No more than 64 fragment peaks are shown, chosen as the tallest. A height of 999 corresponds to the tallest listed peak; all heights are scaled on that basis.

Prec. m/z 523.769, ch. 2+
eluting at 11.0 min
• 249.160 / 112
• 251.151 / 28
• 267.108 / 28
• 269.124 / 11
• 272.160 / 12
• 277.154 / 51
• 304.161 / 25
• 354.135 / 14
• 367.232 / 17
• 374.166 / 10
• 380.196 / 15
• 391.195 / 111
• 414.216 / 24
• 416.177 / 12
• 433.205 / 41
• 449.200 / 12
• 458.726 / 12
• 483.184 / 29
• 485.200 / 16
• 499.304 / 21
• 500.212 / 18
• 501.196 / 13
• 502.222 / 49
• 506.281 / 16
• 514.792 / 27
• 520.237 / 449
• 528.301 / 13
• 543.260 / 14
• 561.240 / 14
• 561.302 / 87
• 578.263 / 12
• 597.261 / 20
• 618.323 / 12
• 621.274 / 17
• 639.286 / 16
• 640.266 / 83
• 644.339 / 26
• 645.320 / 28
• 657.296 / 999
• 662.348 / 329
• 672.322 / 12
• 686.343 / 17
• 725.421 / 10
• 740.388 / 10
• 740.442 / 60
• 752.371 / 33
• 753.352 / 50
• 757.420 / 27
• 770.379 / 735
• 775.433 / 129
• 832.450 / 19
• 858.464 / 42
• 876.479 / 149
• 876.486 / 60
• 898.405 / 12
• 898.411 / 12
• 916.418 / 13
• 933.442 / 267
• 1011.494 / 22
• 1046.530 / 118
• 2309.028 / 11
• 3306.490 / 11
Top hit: LYLHESER (confidence 50%); or IYLHESER (confidence 50%)
Measured neutral mass: 1045.523 Da
What each peak is (first sequence):
y5	657.296
y6	770.379
y4	520.237
y7	933.442
prec	1046.530
a2	249.160
y3	391.195
y5-NH3	640.266
b2	277.154
y6-NH3	753.352
y4-H2O	502.222
y6-H2O	752.371
HESE internal	483.184
HE internal	267.108
LH internal	251.151
y2	304.161
YLH internal	414.216
y5-H2O	639.286
LHE internal	380.196
YLHE internal	543.260
y7-NH3	916.418
y3-NH3	374.166

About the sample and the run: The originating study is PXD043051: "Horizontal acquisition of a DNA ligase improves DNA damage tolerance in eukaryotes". The sample was sourced from Adineta vaga. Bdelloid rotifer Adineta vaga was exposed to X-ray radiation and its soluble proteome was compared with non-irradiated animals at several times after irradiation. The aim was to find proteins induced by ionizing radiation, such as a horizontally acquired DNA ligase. Sample conditions: material: whole animal soluble protein extract. The protease here was trypsin. Tandem mass spectra were obtained on timsTOF Pro.